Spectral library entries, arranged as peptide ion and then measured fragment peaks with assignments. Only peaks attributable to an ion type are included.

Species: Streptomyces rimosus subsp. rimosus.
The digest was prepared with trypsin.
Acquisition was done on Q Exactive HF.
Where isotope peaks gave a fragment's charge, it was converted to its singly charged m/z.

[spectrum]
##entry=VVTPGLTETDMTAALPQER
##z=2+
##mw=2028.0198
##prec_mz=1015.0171
|m/z|height|annotation|
|-----|-----|-----|
|155.082|0.12|int PG|
|171.112|0.03|int GL|
|171.150|0.11|a2|
|175.120|0.14|y1|
|199.108|0.03|int TP|
|199.145|0.20|b2|
|201.124|0.04|int VT|
|256.129|0.07|int TPG|
|268.167|0.14|int PGL|
|300.193|0.06|b3|
|369.215|0.10|int TPGL|
|498.258|0.07|int PGLTE|
|512.247|0.07|y4-NH3|
|529.276|0.69|y4|
|599.302|0.04|int PGLTET|
|642.360|0.19|y5|
|713.396|0.15|y6|
|784.436|0.17|y7|
|885.484|0.22|y8|
|1131.548|0.24|y10|
|1232.597|0.40|y11|
|1343.637|0.04|y12-H2O|
|1361.644|0.29|y12|
|1444.682|0.03|y13-H2O|
|1462.690|0.60|y13|
|1575.765|0.07|y14|
|1632.802|0.07|y15|
|1711.848|0.14|y16-H2O|
|1729.847|1.00|y16|
|1812.896|0.05|y17-H2O|
|1830.896|0.16|y17|
Estimated probability: 99%